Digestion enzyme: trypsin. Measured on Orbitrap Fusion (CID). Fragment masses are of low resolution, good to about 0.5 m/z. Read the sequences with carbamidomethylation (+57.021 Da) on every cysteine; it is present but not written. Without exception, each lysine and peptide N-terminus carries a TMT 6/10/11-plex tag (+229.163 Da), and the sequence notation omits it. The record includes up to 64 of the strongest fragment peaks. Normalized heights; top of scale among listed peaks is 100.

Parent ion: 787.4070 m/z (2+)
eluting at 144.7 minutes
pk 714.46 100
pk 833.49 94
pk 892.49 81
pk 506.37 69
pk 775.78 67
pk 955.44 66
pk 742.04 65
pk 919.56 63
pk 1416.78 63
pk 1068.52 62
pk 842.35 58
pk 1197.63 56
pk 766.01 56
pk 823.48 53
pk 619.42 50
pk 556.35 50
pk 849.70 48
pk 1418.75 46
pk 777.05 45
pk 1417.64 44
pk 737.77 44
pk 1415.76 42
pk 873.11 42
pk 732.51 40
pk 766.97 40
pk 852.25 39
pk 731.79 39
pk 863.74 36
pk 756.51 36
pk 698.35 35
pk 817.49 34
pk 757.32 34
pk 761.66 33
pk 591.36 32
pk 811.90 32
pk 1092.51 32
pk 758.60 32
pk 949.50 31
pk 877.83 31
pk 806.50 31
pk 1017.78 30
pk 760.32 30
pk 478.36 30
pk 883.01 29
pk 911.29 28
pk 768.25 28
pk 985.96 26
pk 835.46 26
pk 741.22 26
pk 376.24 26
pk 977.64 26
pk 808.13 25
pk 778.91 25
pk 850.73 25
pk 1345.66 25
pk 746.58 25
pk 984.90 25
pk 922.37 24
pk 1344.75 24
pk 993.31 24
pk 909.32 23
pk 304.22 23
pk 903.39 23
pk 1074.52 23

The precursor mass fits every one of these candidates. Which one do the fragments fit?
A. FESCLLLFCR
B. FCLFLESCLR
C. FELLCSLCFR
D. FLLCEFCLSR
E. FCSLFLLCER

It's C: FELLCSLCFR. Ion types: b and y; matched: 4 for A, 2 for B, 10 for C, 2 for D and 3 for E.

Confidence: 0.99
Ion assignments:
304.22  y2-18
478.36  a2
506.37  b2
591.36  a3
619.42  b3
714.46  b4-18
732.51  b4
842.35  y6
892.49  b5
955.44  y7
1068.52  y8
1074.52  b7-18
1092.51  b7
1197.63  y9